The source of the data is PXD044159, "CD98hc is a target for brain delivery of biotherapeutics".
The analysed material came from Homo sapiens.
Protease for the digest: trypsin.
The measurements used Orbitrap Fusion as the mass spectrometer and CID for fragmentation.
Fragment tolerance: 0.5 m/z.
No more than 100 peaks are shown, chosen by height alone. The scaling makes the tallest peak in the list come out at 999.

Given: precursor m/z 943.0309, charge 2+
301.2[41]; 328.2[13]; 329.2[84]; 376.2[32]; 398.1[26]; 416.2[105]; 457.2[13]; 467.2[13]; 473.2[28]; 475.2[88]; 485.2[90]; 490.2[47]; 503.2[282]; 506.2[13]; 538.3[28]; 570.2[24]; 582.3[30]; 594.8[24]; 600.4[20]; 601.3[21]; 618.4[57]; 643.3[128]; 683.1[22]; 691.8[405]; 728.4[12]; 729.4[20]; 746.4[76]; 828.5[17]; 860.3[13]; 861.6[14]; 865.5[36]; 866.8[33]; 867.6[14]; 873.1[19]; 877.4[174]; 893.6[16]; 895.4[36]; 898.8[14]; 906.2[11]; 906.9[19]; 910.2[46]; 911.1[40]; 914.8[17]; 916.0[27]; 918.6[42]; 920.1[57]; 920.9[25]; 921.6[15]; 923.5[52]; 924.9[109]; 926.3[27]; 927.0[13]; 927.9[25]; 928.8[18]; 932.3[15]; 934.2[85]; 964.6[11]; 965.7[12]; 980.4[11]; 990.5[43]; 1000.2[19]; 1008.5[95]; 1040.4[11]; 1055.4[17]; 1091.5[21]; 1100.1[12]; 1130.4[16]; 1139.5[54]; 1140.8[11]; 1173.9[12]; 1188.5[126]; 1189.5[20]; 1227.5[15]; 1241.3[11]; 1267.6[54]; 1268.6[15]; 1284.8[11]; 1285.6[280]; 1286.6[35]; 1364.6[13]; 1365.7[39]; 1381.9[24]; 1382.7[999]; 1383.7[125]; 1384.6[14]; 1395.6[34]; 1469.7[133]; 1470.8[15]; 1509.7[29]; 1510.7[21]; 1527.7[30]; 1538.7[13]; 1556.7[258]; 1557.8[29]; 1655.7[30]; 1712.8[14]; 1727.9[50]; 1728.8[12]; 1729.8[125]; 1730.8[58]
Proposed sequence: [TMT6plex]-VSSPPPTIMQQNK[TMT6plex]
Est. probability: 0.99
Modified residues: a TMT 6/10/11-plex tag on the N-terminus and a TMT 6/10/11-plex tag on K13
Theoretical neutral mass: 1884.0545 Da
Mass error: -3.8 ppm
Intensity explained: 73%
Bond coverage: 12 of 12
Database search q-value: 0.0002
Protein match: Tensin-1 (TNS1, Q9HBL0)
Residues the ladder does not order: none
Fragment assignments: [(1382.7, "y10"), (691.8, "y10^2"), (503.2, "b3"), (1285.6, "y9"), (1556.7, "y12"), (877.4, "y5 or b7-H2O"), (1469.7, "y11"), (643.3, "y9^2"), (1188.5, "y8"), (1383.7, "y10 13C"), (416.2, "b2"), (1008.5, "b8"), (485.2, "b3-H2O"), (475.2, "a3"), (934.2, "precursor-H2O^2"), (329.2, "b1"), (746.4, "y4"), (618.4, "y3"), (1139.5, "b9"), (490.2, "y2"), (301.2, "a1"), (1365.7, "y10-NH3"), (895.4, "b7"), (1286.6, "y9 13C"), (1395.6, "b11"), (376.2, "y1"), (582.3, "b4-H2O"), (1509.7, "b12"), (1557.8, "y12 13C"), (473.2, "y2-NH3"), (398.1, "b2-H2O"), (594.8, "y8^2"), (1091.5, "y7"), (1510.7, "b12 13C"), (601.3, "y3-NH3"), (1189.5, "y8 13C"), (1470.8, "y11 13C")]